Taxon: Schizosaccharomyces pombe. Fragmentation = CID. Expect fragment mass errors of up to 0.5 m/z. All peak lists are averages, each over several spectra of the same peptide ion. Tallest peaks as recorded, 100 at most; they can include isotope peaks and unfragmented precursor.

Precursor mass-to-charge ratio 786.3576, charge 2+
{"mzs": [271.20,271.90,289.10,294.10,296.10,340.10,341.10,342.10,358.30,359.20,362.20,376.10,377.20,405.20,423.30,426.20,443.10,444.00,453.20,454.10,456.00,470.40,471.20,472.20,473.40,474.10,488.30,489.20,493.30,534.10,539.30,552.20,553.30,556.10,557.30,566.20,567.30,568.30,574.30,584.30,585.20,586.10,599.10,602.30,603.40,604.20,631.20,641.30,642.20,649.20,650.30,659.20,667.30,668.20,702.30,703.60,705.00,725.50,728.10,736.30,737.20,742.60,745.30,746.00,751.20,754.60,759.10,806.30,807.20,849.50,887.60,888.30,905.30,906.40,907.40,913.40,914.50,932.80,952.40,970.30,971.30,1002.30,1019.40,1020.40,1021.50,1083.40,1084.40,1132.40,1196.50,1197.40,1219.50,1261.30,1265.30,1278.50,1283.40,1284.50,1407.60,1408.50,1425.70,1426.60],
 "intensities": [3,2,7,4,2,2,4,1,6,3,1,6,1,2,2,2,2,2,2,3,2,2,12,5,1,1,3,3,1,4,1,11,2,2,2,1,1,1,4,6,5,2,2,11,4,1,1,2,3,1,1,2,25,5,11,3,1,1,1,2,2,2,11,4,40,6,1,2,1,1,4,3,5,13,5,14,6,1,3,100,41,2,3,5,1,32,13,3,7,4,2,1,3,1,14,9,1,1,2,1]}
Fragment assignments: y2 = 294.10 | y3 = 423.30 | y4 = 552.20 | y5 = 667.30 | y7 = 913.40 | y8 = 970.30 | y9 = 1083.40 | y10 = 1196.50 | y11 = 1283.40 | b2 = 289.10 | b3 = 376.10 | b4 = 489.20 | b5 = 602.30 | b7 = 806.30 | b8 = 905.30 | b9 = 1020.40 | y4-H2O = 534.10 | y8-H2O = 952.40 | b2-H2O = 271.20 | b2-NH3 = 271.90 | b4-H2O = 471.20 | b5-H2O = 584.30 | b6-H2O = 641.30 | b8-H2O = 887.60 | b8-NH3 = 888.30 | b9-H2O = 1002.30 | b10-NH3 = 1132.40 | a5 = 574.30 | b3 M+1 = 377.20 | y4 M+1 = 553.30 | b5 M+1 = 603.40 | y5 M+1 = 668.20 | b7 M+1 = 807.20 | y7 M+1 = 914.50 | y8 M+1 = 971.30 | b9 M+1 = 1021.50 | y9 M+1 = 1084.40 | y10 M+1 = 1197.40 | y11 M+1 = 1284.50
Likeliest peptide: C(+57.02)QSLIGFVDEEM(+15.99)K (confident, 99%)
Formula: C66H106N16O24S2 | Calculated monoisotopic mass: 1570.7007 Da | Backbone bonds with an ion: 10 of 12 | Protein: Isoleucine--tRNA ligase, cytoplasmic (irs1, O13651) | Organism: Schizosaccharomyces pombe | Residues the ladder does not order: C1-Q2, M12-K13